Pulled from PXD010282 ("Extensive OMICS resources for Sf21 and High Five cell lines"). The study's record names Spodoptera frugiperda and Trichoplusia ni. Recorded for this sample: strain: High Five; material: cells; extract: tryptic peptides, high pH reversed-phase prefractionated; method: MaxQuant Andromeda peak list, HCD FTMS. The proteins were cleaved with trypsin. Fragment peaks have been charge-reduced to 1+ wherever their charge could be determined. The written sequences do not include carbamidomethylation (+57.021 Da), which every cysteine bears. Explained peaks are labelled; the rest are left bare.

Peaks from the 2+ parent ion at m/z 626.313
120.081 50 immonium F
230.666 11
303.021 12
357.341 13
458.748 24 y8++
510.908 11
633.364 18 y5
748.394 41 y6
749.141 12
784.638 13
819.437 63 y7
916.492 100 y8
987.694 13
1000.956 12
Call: GMFPAN[Deamidated]FTRPI 90%
Modified residues: deamidation on N6; Calculated mass: 1250.6118 Da; Share of listed intensity explained: 75%; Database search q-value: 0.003; Stretches of unproven order: G1-F3, F7-I11